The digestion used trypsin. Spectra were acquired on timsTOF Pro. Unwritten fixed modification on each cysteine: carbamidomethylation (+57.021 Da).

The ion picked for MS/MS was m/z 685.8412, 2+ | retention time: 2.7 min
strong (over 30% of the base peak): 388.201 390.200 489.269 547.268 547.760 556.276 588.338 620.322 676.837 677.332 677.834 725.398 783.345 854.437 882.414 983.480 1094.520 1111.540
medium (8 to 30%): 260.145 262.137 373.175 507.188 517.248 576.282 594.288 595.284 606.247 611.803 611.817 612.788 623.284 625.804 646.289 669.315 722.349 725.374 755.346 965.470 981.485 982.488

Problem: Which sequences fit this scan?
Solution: MKQEEHVVNEK (confidence 0.99)

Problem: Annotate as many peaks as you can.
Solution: 260.145 (b2), 373.175 (y3-NH3), 388.201 (b3), 390.200 (y3), 489.269 (y4), 517.248 (b4), 547.268 (y9-H2O²⁺), 547.760 (y9-NH3²⁺), 556.276 (y9²⁺), 588.338 (y5), 611.803 (y10-NH3²⁺), 612.788 (b10²⁺), 620.322 (y10²⁺), 646.289 (b5), 676.837 (precursor-H2O²⁺), 677.332 (precursor-NH3²⁺), 677.834 (precursor-NH3²⁺ isotope), 725.398 (y6), 783.345 (b6), 854.437 (y7), 882.414 (b7), 965.470 (y8-H2O), 981.485 (b8), 982.488 (b8 isotope), 983.480 (y8), 1094.520 (y9-NH3), 1111.540 (y9)

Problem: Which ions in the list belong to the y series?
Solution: y3, y4, y5, y6, y7, y8, y9 and y10.

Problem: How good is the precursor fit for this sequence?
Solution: Error +1.3 ppm vs. calculated m/z 685.8403.

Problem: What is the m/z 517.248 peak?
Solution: m/z 517.248, ion b4, the first 4 residues (MKQE), charge 1+.